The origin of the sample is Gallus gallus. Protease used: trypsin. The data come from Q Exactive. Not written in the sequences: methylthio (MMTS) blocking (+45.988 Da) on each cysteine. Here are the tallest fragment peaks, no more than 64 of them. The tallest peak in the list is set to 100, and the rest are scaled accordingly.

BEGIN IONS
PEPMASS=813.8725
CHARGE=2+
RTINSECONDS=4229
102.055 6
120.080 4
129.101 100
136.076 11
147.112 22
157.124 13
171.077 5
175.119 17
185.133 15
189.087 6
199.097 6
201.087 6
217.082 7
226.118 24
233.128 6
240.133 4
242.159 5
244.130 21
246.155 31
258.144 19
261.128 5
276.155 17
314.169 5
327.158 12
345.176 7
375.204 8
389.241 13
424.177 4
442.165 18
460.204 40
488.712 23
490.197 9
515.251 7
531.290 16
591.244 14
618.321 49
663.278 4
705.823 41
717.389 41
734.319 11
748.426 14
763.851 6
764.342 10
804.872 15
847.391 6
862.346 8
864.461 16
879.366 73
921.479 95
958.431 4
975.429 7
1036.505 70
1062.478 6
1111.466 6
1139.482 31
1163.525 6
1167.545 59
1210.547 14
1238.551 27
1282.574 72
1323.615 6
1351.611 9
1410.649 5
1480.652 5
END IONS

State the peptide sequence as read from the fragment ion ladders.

In neutral form, the 2+ precursor at m/z 813.8725 has a mass of 1625.730 Da.

Take water plus a proton (19.018) as the start and read the y series from the C-terminus:
y1 175.119: +156.101 = R
y2 246.155: +71.036 = A
y? 531.290: +285.135 = tentatively E + R, or V + W, order unknown
y? 618.321: +87.031 = S
y? 717.389: +99.068 = V
y? 864.461: +147.072 = F
y? 921.479: +57.018 = G
y? 1036.505: +115.026 = D
y? 1167.545: +131.040 = M
y? 1282.574: +115.029 = D
The whole peptide (MH+) lies 344.16 above the last y ion, matching a gap, not read here

b ladder, starting at 1.007 for a proton, read from the N-terminus:
b2 217.082: +216.075 = tentatively D + T, or E + S, order unknown
b3 345.176: +128.094 = K
b4 460.204: +115.028 = D
b5 591.244: +131.040 = M

Result: <216.075>KDMDGFVS<285.135>AR, incomplete where a mass is shown.

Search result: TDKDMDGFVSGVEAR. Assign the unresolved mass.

216.075 = TD (calculated 216.075)
285.135 = GVE (calculated 285.132)
Total: 1625.736 Da calculated, 1625.730 Da from the precursor.

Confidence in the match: secure
Fragment annotation: 175.119 y1 +R, 246.155 y2 +A, 531.290 y5 +GVE, 618.321 y6 +S, 717.389 y7 +V, 864.461 y8 +F, 921.479 y9 +G, 1036.505 y10 +D, 1167.545 y11 +M, 1282.574 y12 +D, 217.082 b2 +TD, 345.176 b3 +K, 460.204 b4 +D, 591.244 b5 +M, 189.087 a2, 804.872 parent-18^2, 201.087 int(EA), 244.130 int(DK), 490.197 int(DKDM), 102.055 Imm-E, 120.080 Imm-F